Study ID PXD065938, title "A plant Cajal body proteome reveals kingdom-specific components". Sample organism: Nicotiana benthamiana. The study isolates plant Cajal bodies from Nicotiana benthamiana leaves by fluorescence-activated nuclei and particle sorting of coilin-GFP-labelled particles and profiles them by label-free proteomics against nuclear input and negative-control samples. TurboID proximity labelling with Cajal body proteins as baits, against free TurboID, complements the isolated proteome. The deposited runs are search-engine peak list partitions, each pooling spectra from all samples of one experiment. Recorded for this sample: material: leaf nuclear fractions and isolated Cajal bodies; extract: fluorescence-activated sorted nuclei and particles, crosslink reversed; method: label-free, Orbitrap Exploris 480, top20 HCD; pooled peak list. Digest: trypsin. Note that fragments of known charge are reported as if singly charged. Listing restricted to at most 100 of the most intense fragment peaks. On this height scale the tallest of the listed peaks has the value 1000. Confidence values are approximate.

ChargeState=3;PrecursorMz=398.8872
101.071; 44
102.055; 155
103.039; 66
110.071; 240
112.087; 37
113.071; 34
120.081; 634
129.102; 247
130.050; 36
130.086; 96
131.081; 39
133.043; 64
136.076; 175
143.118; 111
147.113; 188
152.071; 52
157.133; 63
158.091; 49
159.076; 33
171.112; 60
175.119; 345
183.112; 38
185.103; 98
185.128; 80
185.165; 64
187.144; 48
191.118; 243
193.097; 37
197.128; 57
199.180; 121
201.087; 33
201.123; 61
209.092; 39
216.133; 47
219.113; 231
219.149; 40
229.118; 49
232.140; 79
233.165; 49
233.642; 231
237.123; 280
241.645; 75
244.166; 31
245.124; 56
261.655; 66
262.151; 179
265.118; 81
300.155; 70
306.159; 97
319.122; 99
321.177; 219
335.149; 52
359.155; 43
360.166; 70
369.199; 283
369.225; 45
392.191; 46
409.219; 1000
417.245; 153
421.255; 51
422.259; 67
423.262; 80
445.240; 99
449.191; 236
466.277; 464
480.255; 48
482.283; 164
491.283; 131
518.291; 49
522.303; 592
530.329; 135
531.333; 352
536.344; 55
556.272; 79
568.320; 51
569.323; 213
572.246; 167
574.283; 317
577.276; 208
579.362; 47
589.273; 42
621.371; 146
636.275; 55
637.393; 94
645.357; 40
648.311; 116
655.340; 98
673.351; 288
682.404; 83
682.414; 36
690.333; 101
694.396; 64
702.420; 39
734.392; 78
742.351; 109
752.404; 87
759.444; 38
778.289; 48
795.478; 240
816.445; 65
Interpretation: SKGTAEVIFSR
How sure: 99%
Not ruled out: none found
Molecular formula: C52H87N15O17
Calculated mass: 1193.6404 Da
Error: -0.6 ppm
Matched intensity: 35%
Bonds covered: 7 of 10
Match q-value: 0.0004
Measured neutral mass: 1193.640 Da
Fragment matches: 102.055 is immonium E | 112.087 is immonium R-NH3 | 120.081 is immonium F | 158.091 is y1-NH3 | 175.119 is y1 | 216.133 is b2 | 245.124 is y2-NH3 | 261.655 is y4++ | 262.151 is y2 | 300.155 is internal AEV | 359.155 is internal GTAE | 392.191 is y3-NH3 | 409.219 is y3 | 417.245 is a5 | 445.240 is b5 | 522.303 is y4 | 556.272 is b6-H2O | 574.283 is b6 | 621.371 is y5 | 645.357 is a7 | 655.340 is b7-H2O | 673.351 is b7